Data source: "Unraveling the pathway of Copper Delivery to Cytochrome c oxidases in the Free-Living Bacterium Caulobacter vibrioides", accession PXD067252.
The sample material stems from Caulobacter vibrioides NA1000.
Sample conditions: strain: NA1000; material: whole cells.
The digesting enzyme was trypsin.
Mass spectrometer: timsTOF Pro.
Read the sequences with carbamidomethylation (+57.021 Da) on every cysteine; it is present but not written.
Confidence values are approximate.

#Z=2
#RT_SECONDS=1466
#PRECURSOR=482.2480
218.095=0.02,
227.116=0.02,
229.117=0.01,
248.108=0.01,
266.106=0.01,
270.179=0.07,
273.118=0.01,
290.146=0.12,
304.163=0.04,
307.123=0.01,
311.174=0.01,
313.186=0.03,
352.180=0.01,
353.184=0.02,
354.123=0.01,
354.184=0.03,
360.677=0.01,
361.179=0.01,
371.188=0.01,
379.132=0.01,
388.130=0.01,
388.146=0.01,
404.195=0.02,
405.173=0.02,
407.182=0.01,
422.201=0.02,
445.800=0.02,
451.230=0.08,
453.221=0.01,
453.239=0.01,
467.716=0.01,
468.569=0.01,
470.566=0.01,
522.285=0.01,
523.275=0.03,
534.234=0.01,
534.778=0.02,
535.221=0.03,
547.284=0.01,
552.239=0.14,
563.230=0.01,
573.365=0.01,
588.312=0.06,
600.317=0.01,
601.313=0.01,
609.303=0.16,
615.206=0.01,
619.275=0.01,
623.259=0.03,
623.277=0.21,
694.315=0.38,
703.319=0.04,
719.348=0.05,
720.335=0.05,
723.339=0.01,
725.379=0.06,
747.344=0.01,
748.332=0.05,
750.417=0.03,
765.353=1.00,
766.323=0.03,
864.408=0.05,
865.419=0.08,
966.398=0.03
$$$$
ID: VVAAAFDDR, very high
Formula: C42H66N12O14
Calculated mass: 962.4821 Da
Intensity explained: 63%
Bond coverage: 7 of 8
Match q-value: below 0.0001
Protein: Coproporphyrinogen-III oxidase (hemN, A0A0H3C9G8)
Species: Caulobacter vibrioides
Precursor neutral mass: 962.481 Da
Order taken from the database: D8-R9
Assigned peaks:
270.179	b3
273.118	y2-NH3
290.146	y2
313.186	internal-VAAA
388.146	y3-NH3
405.173	y3
534.234	y4-H2O
535.221	y4-NH3
552.239	y4
623.277	y5
694.315	y6
747.344	y7-H2O
748.332	y7-NH3
765.353	y7
864.408	y8